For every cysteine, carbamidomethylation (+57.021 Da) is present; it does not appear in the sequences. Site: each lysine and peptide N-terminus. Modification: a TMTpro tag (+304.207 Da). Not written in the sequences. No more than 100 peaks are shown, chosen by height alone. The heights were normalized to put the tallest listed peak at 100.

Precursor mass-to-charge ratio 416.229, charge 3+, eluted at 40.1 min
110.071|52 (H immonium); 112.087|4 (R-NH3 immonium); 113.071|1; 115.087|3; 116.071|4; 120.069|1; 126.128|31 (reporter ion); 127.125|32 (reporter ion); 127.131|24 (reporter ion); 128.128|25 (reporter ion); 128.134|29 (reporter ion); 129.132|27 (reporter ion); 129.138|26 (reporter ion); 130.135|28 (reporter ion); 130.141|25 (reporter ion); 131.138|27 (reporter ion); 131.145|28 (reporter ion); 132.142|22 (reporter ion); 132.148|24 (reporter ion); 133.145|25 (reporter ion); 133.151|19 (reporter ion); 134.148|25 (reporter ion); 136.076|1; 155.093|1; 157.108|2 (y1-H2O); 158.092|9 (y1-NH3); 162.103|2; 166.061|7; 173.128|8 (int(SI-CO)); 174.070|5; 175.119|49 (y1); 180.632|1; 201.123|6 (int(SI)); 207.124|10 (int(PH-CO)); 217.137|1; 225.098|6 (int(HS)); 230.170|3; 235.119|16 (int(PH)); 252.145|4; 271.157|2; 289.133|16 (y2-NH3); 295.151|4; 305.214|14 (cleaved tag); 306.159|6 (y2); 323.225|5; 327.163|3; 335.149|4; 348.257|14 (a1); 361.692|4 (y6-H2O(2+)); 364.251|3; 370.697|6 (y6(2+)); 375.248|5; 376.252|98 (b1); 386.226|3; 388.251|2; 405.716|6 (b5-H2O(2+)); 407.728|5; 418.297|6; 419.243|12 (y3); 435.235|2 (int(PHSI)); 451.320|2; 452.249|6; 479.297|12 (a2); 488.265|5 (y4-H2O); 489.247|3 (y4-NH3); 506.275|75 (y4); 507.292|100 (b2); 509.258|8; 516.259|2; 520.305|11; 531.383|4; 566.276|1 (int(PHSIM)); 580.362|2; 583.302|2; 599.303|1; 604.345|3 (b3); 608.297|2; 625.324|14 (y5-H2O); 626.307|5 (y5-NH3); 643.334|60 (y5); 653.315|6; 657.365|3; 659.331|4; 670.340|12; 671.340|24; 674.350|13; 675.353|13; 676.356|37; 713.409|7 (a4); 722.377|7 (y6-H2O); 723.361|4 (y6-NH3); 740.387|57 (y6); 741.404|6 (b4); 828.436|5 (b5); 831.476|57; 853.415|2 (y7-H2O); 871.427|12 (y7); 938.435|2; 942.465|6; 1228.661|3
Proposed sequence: AMPHSIMR
Match probability: 99%
PTMs: only the fixed ones
Molecular formula: C47[13C]7H92N14[15N]2O13S2
Bonds covered: 7 of 7
Order not shown by the fragments: none

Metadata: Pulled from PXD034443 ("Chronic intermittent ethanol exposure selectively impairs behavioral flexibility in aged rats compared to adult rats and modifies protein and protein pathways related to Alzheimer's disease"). Sample from Rattus norvegicus. The sample: material: hippocampus; time: young adult (8 weeks old at start); tmt mix: ethanol gavage and water gavage rats; fraction: 8. Digestion was done with trypsin. For these measurements the instrument was Q Exactive HF.